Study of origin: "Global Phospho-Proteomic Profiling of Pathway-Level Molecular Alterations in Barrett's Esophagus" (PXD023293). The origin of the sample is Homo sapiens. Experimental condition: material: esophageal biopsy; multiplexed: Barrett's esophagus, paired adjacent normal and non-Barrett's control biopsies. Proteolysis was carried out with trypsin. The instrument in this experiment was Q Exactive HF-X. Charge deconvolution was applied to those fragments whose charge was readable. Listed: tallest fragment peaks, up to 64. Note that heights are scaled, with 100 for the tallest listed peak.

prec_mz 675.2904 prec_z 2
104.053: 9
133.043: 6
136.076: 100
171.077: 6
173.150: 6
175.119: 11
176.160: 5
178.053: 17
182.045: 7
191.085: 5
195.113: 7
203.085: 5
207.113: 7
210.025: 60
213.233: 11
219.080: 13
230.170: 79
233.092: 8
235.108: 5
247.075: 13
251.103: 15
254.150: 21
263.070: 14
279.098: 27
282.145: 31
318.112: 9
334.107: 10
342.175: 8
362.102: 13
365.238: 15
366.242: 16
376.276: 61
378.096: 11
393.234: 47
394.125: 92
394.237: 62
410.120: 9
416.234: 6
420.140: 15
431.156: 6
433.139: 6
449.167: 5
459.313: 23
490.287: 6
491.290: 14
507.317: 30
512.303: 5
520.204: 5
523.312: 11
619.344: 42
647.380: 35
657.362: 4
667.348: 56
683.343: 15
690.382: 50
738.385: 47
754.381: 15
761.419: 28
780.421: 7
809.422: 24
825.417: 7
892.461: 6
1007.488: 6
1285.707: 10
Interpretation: YDDM[Oxidation]AAC[Carbamidomethyl]MK[TMT6plex], about even; or YDDMAAC[Carbamidomethyl]M[Oxidation]K[TMT6plex], about even
The doubt is over which residue is modified.
Observed mass: 1348.566 Da
Assignments (top candidate): 136.076 is imm(Y), 394.125 is b3, 230.170 is intact tag, 376.276 is y1, 667.348 is y3, 738.385 is y4, 507.317 is y2, 279.098 is b2, 809.422 is y5, 251.103 is a2, 378.096 is DDM[Oxidation] internal, 334.107 is DM[Oxidation]A internal, 104.053 is imm(M), 1007.488 is y7-CH4SO, 133.043 is imm(C(cam)), 892.461 is y6-CH4SO, 490.287 is y2-NH3